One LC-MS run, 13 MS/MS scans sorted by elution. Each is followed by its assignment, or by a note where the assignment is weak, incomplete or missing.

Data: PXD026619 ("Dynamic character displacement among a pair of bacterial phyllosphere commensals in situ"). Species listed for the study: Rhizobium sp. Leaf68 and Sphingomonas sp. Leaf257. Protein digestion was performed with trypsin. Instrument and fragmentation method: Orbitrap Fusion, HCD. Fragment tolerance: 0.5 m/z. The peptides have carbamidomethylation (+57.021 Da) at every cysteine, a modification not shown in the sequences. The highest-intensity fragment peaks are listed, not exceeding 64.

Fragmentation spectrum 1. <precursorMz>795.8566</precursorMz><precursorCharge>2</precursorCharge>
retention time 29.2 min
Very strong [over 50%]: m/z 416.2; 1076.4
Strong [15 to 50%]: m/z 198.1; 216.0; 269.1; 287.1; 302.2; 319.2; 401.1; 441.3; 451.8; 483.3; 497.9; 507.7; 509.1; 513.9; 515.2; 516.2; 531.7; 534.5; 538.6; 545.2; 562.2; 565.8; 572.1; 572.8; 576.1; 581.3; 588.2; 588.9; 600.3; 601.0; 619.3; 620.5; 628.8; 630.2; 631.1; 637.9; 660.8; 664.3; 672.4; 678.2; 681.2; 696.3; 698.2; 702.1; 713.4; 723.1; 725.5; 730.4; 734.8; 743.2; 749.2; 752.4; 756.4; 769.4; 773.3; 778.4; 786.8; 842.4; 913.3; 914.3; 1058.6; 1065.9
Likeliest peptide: (carb)-ATAEVYAENGHEEK
Probability: 85%
Other possibilities: another sequence or form, probability 15%
Mass error: +1.8 ppm
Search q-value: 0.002
Neutral mass: 1589.699 Da
Identified fragments: b2-H2O 198.1 | b2 216.0 | b3-H2O 269.1 | b3 287.1 | b4 416.2 | b5 515.2 | y5-H2O 581.3 | y10++ 588.2 | b6 678.2 | y6-NH3 696.3 | y6 713.4 | precursor-H2O++ 786.8 | y7 842.4 | y8 913.3 | y8 13C 914.3 | y9 1076.4

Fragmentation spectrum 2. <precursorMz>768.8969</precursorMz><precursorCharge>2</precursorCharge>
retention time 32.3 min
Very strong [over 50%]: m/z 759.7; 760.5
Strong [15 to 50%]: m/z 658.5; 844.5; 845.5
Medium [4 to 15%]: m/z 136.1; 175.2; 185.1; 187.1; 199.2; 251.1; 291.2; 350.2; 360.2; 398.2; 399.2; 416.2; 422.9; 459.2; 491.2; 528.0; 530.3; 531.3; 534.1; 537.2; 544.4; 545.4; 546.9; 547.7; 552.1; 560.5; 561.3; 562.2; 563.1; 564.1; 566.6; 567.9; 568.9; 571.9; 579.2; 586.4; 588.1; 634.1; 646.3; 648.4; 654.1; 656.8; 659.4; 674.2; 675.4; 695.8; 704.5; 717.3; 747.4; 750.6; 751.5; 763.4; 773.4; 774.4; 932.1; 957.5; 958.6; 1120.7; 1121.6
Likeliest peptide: QTGEYLADKAVNAR as its M+1 isotope
Probability: 99%
Other possibilities: none
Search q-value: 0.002
Neutral mass: 1535.779 Da (M+1 peak)
Identified fragments: immonium Y 136.1 | y1 175.2 | y3 360.2 | b4-H2O 398.2 | b4-NH3 399.2 | b4 416.2 | y8++ 422.9 | y4 459.2 | y5 530.3 | y5 13C 531.3 | b5-H2O or y10++ 561.3 | b5 579.2 | y12++ 654.1 | y6 658.5 | y6 13C 659.4 | b6-NH3 675.4 | y13++ 704.5 | precursor-H2O++ 759.7 | b7 763.4 | y7 773.4 | y8 844.5 | y9 957.5 | y9 13C 958.6 | y10 1120.7 | y10 13C 1121.6

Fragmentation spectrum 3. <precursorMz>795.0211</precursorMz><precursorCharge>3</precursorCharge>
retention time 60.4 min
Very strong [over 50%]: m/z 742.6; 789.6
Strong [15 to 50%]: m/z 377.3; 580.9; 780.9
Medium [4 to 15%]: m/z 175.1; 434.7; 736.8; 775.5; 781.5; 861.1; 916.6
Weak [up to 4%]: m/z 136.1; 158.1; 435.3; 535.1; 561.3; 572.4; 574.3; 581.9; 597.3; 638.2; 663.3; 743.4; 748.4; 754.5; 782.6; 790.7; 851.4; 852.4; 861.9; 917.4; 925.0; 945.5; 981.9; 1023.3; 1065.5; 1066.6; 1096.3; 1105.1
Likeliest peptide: (carb)-DYGRQPQGYDYEDRGFFAR
Probability: 70%
Other possibilities: another sequence or form, probability 30%
Neutral mass: 2382.041 Da
Identified fragments: immonium Y 136.1 | y1 175.1 | y6++ 377.3 | y7++ 434.7 | y9++ 580.9 | b5 663.3 | y18+++ 742.6 | y12++ 748.4 | y7-NH3 851.4 | y14++ 861.1

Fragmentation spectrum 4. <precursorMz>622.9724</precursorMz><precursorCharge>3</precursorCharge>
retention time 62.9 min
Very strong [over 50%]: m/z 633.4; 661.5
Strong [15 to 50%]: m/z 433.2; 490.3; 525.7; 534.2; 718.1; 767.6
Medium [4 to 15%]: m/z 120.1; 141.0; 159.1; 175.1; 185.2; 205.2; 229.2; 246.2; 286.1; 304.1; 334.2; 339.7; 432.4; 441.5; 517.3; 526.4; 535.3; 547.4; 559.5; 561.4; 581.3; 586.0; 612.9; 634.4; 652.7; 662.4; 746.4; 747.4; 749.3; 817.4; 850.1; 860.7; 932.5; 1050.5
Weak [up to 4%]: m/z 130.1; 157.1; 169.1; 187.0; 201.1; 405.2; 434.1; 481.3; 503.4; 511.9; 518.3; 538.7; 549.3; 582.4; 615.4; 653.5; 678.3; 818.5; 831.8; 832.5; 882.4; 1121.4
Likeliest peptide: APGGSHVE(me)WDAIVTEER
Probability: 70%
Other possibilities: another sequence or form, probability 30%
Neutral mass: 1865.895 Da
Identified fragments: a2 141.0 | y1-H2O 157.1 | immonium W 159.1 | b2 169.1 | y1 175.1 | y2-H2O 286.1 | y2 304.1 | y3 433.2 | y3 13C 434.1 | b10++ 525.7 | y4 534.2 | y4 13C 535.3 | b11++ 561.4 | y5-H2O 615.4 | y5 633.4 | y5 13C 634.4 | b14++ 718.1 | y6 746.4 | y6 13C 747.4 | y7 817.4 | y7 13C 818.5 | y15++ 850.1 | y8 932.5 | b10 1050.5

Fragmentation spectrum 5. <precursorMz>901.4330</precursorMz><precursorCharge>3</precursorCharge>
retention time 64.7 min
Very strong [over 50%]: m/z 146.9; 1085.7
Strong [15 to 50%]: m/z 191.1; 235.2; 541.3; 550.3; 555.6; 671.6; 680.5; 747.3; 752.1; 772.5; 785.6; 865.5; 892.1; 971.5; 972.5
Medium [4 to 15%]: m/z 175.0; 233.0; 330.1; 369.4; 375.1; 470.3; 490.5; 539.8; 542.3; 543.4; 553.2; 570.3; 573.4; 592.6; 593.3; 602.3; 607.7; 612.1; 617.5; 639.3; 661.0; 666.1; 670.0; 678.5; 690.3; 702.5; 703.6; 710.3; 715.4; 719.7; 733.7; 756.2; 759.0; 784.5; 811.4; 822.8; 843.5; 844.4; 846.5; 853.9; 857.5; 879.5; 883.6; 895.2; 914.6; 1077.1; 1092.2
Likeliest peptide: M(ox)ESHNHPSYIEPYQGAATGVGGILR as its M+2 isotope
Probability: 85%
Other possibilities: another sequence or form, probability 15%
Neutral mass: 2701.277 Da (M+2 peak)
Identified fragments: y1 175.0 | y12++ or b9++ 550.3 | y14++ 680.5 | y8 772.5 | y9 843.5 | b14++ 865.5 | y10 914.6 | y11 971.5

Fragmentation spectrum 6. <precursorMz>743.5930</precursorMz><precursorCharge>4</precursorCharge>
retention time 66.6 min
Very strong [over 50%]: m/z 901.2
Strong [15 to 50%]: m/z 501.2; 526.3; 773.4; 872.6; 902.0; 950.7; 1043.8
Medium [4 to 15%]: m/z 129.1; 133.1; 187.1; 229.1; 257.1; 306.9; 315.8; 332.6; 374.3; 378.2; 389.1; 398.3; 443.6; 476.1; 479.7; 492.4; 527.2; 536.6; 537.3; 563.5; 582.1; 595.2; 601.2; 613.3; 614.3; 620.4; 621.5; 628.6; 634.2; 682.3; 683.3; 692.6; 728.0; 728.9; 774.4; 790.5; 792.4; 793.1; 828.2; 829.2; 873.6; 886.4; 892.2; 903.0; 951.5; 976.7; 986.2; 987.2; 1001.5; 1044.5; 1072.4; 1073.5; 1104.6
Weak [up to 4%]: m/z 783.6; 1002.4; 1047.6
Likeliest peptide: (carb)-GRGPDSCIDAVGCEAAAHGAADAVMDKVK
Probability: 80%
Other possibilities: another sequence or form, probability 20%
Neutral mass: 2970.343 Da
Identified fragments: b2 257.1 | y3 374.3 | b9++ 501.2 | b5 526.3 | b5 13C 527.2 | b6 613.3 | b6 13C 614.3 | y5 620.4 | y12++ 621.5 | y19+++ 634.2 | y14++ 692.6 | b7 773.4 | b7 13C 774.4 | y7 790.5 | y16++ 792.4 | y17++ 872.6 | b8 886.4 | y18++ 901.2 | y19++ 950.7 | y9 976.7 | y20++ 986.2 | b9 1001.5 | b9 13C 1002.4 | y21++ 1043.8 | y10 1047.6 | b10 1072.4 | b10 13C 1073.5 | y11 1104.6

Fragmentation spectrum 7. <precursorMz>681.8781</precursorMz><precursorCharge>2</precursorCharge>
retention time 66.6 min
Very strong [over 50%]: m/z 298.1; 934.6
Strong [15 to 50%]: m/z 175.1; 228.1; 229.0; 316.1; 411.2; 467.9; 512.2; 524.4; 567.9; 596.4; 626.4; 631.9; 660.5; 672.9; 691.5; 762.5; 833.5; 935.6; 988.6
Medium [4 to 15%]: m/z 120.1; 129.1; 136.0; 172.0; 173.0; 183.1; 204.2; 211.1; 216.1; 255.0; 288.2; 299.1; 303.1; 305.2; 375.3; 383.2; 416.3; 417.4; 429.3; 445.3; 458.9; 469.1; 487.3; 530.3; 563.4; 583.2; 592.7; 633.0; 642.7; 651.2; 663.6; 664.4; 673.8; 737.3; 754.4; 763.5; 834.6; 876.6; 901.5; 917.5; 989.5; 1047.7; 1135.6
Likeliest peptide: (carb)-GAGSITAAQFLKR
Probability: 90%
Other possibilities: none
Mass error: +0.1 ppm
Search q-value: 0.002
Neutral mass: 1361.742 Da
Identified fragments: immonium F 120.1 | b2 172.0 | y1 175.1 | b3-H2O 211.1 | a4 288.2 | b4-H2O 298.1 | y2 303.1 | b4 316.1 | b5-H2O 411.2 | y3 416.3 | b5 429.3 | y8++ 467.9 | b6-H2O 512.2 | y9++ 524.4 | b6 530.3 | y4 563.4 | y10++ 567.9 | b7-H2O 583.2 | y11++ 596.4 | y12++ 631.9 | precursor-H2O++ 672.9 | y5 691.5 | y6 762.5 | y6 13C 763.5 | y7 833.5 | y7 13C 834.6 | y8-NH3 917.5 | y8 934.6 | y8 13C 935.6 | y9 1047.7

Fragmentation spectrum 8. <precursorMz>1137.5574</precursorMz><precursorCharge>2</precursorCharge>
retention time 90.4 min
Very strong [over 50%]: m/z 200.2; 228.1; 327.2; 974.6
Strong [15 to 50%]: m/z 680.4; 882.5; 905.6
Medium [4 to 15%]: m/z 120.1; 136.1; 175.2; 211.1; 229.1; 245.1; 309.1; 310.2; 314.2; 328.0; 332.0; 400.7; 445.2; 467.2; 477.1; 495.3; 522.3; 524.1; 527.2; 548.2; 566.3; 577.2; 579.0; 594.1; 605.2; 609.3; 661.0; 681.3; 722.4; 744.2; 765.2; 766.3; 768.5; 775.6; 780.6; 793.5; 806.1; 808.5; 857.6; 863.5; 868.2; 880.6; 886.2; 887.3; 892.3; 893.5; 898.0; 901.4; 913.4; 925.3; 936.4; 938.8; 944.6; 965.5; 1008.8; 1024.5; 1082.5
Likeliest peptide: NIVPSFYAGQN(deam)SISDASTFVR
Probability: 70%
Other possibilities: NIVPSFYAGQ(deam)NSISDASTFVR, probability 20%; another sequence or form, probability 10%
The fragments leave the site open.
Neutral mass: 2273.100 Da
Identified fragments (first sequence): immonium F 120.1 | immonium Y 136.1 | y1 175.2 | a2 200.2 | b2-NH3 211.1 | b2 228.1 | b3-H2O 309.1 | b3 327.2 | y4 522.3 | y5 609.3 | y6 680.4 | y6 13C 681.3 | a7 793.5 | y8 or y16++ 882.5 | y18-H2O++ 965.5 | y18++ 974.6 | y10 1082.5

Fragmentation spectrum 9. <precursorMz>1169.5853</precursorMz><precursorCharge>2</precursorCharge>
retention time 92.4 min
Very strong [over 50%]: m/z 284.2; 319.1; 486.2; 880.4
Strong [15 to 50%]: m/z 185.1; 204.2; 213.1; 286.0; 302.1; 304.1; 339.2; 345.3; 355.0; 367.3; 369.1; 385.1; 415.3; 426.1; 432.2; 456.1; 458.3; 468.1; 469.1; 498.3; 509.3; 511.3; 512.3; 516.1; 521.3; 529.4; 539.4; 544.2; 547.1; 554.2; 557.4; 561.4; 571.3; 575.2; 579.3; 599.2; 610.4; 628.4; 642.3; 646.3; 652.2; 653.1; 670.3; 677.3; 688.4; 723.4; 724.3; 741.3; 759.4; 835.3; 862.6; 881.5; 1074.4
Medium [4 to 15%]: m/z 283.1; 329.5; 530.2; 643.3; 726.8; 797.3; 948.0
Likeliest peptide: IVAM(ox)TSSAPPSIEGTPGFFIN(deam)GK
Probability: 65%
Other possibilities: another sequence or form, probability 35%
Neutral mass: 2337.156 Da
Identified fragments: a2 185.1 | y2 204.2 | b2 213.1 | b3 284.2 | y3-NH3 302.1 | y3 319.1 | y4 432.2 | y5 579.3 | b7-H2O 688.4 | b8-H2O 759.4 | y8 880.4 | y8 13C 881.5

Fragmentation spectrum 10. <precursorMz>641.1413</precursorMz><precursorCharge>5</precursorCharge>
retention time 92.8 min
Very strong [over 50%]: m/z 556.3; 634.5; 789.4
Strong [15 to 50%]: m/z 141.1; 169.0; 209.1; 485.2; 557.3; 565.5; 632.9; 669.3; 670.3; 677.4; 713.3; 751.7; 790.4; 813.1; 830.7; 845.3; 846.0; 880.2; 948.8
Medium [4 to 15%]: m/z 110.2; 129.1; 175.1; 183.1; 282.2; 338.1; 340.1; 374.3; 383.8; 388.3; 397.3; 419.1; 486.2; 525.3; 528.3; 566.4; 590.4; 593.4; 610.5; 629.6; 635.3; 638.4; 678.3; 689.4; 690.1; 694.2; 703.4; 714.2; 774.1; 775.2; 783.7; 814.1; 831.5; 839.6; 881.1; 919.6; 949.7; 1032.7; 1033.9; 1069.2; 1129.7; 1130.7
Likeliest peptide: HAEFAIPALDAGIHVLCEKPLE(me)VSSEKAR
Probability: 65%
Other possibilities: HAEFAIPALDAGIHVLCEKPLEVSSE(me)KAR, probability 5%; another sequence or form, probability 30%
The fragments leave the site open.
Neutral mass: 3200.670 Da
Identified fragments (first sequence): y1 175.1 | b2 209.1 | b3 338.1 | y3 374.3 | b7++ 383.8 | b8++ 419.1 | b4 485.2 | b4 13C 486.2 | a5 528.3 | b5 556.3 | b5 13C 557.3 | y10++ 565.5 | y5 590.4 | y11++ 629.6 | y16+++ 632.9 | b6 669.3 | b6 13C 670.3 | y6 677.4 | y6 13C 678.3 | y18+++ 689.4 | b14-H2O++ or y19+++ 713.3 | y20+++ 751.7 | y13++ 774.1 | y21+++ 789.4 | y22+++ 813.1 | y14++ 830.7 | y23+++ 845.3 | y15++ 880.2 | y8 919.6 | y16++ 948.8 | y9 1032.7 | y18++ 1033.9 | y19++ 1069.2 | y10 1129.7 | y10 13C 1130.7

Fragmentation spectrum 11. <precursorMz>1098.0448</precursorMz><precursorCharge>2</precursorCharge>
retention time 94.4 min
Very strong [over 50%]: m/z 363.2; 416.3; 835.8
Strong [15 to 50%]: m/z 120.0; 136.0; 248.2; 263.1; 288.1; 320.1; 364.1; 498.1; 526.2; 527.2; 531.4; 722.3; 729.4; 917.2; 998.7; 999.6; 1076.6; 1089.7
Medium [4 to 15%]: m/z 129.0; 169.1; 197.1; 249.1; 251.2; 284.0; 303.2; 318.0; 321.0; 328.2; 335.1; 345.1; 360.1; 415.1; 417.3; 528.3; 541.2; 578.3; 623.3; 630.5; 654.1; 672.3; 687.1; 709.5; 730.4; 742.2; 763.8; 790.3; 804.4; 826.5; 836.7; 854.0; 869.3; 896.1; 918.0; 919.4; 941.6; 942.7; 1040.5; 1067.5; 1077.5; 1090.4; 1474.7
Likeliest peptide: (carb)-GFDYPVMSGSIGPDVVDIRK
Probability: 85%
Other possibilities: another sequence or form, probability 15%
Mass error: +1.0 ppm
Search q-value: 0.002
Neutral mass: 2194.075 Da
Identified fragments: immonium F 120.0 | y1-H2O 129.0 | immonium Y 136.0 | b2 248.2 | y2 303.2 | a3 335.1 | b3-H2O 345.1 | b3 363.2 | b3 13C 364.1 | y3 416.3 | y3 13C 417.3 | b4 526.2 | y4 531.4 | b5 623.3 | y5 630.5 | y13++ 672.3 | b6 722.3 | y6 729.4 | y6 13C 730.4 | y16++ 835.8 | y17++ 917.2 | y8 941.6 | y8 13C 942.7 | y9 998.7 | y9 13C 999.6 | b10-NH3 1067.5

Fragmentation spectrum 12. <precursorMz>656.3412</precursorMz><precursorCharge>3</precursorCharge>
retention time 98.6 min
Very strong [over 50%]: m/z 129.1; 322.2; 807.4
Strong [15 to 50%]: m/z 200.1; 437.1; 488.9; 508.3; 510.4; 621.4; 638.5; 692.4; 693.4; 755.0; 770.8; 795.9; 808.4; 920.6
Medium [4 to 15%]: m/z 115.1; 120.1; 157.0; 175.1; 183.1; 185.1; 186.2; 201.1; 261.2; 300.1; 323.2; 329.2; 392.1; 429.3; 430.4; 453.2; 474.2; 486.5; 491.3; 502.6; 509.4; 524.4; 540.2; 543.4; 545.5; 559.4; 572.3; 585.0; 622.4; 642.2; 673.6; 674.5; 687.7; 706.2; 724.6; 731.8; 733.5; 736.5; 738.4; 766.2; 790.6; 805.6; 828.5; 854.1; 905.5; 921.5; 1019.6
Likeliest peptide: no confident match
Neutral mass: 1966.002 Da

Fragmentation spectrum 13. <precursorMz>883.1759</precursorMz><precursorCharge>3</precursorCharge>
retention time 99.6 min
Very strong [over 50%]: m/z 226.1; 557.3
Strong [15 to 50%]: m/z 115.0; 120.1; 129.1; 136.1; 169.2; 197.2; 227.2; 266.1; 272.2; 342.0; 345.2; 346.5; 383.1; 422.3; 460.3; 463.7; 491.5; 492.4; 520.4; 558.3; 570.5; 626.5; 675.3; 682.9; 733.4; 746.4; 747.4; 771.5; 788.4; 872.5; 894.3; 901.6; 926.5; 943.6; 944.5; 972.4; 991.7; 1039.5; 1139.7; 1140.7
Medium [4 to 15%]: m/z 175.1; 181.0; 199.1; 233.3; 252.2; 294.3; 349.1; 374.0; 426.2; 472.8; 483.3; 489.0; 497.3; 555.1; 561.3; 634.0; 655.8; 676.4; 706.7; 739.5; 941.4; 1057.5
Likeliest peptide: ILPPAPGAAIAPTLPQPVATTLPN(deam)GLR
Probability: 98%
Other possibilities: none
Mass error: -1.9 ppm
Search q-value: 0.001
Neutral mass: 2646.506 Da
Identified fragments: y1 175.1 | a2 199.1 | y3 345.2 | y4 460.3 | b5 492.4 | y5 557.3 | y5 13C 558.3 | y11++ 570.5 | y13++ 682.9 | y14++ 739.5 | y7 771.5 | b9 788.4 | y8 872.5 | b10 901.6 | y9-NH3 926.5 | y9 943.6 | y9 13C 944.5 | y11 1139.7 | y11 13C 1140.7